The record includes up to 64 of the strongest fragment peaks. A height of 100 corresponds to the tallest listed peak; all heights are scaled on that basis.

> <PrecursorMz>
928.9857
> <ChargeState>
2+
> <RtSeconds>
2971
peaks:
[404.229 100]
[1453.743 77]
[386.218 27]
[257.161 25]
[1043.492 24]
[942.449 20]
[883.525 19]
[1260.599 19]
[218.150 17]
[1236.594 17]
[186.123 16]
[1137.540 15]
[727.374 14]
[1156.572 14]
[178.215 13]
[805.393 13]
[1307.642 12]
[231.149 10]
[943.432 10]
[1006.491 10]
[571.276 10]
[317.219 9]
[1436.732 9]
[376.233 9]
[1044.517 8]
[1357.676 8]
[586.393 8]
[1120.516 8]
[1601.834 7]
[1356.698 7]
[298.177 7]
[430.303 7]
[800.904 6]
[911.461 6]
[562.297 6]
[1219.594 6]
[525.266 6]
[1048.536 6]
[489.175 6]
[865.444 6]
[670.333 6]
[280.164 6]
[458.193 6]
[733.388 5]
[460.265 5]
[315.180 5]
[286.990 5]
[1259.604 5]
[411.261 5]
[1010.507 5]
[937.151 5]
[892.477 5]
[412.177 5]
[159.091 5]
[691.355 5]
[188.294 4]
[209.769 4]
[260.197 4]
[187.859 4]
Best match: AGKFPSLLTHNENMVAK
Assignment confidence: 99%
Alternative assignments: none
Molecular formula: C82H133N23O24S
Monoisotopic mass: 1855.9615 Da
Protein match: Large ribosomal subunit protein uL1 (RPL10A, P62906)
Protein positions: 131-147
Observed mass: 1855.957 Da
Order not fixed by the main ion series: A1-K3, S6-L7, N13-M14, A16-K17
Marked peaks: 186.123: int GK, 218.150: y2, 257.161: b3, 280.164: int PSL-18, 298.177: int PSL, 317.219: y3, 376.233: a4, 386.218: b4-18, 404.229: b4, 411.261: int PSLL, 489.175: int NENM, 562.297: y5, 670.333: y12-17^2+, 691.355: y6, 727.374: y13^2+, 800.904: y14^2+, 805.393: y7, 942.449: y8, 1043.492: y9, 1156.572: y10, 1356.698: y12, 1436.732: y13-17, 1453.743: y13

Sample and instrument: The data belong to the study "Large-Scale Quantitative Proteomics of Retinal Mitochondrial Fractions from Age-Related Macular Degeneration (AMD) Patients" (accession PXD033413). Sample source (organism): Homo sapiens. Sample details: material: retinal pigment epithelium, organelle-enriched fraction; clinical group: early AMD (Minnesota Grading System stage 2). Protease: trypsin. Spectra were acquired on Orbitrap Fusion Lumos.